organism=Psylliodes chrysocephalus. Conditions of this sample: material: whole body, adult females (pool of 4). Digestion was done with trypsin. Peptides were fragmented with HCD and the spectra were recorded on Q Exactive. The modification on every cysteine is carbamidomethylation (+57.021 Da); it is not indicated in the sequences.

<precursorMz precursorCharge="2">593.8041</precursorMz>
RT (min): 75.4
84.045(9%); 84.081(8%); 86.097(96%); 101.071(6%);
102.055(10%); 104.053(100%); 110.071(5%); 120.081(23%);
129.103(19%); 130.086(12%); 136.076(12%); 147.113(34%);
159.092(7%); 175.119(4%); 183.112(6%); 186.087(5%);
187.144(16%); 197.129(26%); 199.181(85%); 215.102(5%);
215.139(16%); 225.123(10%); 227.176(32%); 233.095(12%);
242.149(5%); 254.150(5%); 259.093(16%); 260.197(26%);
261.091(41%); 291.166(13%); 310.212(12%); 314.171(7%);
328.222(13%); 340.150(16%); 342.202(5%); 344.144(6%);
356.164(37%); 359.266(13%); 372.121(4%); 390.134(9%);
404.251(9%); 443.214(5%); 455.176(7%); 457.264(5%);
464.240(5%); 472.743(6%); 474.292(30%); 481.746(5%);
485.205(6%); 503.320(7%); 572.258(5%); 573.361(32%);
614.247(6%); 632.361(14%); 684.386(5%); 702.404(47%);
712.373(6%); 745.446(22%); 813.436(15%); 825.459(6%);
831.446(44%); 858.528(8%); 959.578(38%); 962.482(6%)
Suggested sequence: [Gln->pyro-Glu]-QLMEEVDVLK
Match confidence: 0.99
Alternative assignments: n/a
Modifications: cyclisation to pyroglutamate on the N-terminus | Calculated mass: 1185.5951 Da | Precursor error: -1.2 ppm | Matched intensity: 64% | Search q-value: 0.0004 | Protein: BRO1 domain-containing protein (PSYICH_LOCUS7960, A0A9P0CPY3) | Residues: 389-398 | Precursor neutral mass: 1185.594 Da
Ion assignments: a1 = 84.045, imm. K-NH3 = 84.081, imm. L/I = 86.097, imm. Q = 101.071, imm. E = 102.055, imm. M = 104.053, y1-H2O = 129.103, y1-NH3 = 130.086, y1 = 147.113, a2 = 197.129, int VD = 215.102, b2 = 225.123, int ME-CO = 233.095, int EE = 259.093, y2 = 260.197, int ME = 261.091, int VDV = 314.171, int EVD = 344.144, b3 = 356.164, y3 = 359.266, int MEE-H2O = 372.121, int MEE = 390.134, int EVDV = 443.214, y4-NH3 = 457.264, y8-H2O++ = 472.743, y4 = 474.292, y8++ = 481.746, b4 = 485.205, y5 = 573.361, b5 = 614.247, y6-H2O = 684.386, y6 = 702.404, y7-H2O = 813.436, y7 = 831.446, y8 = 962.482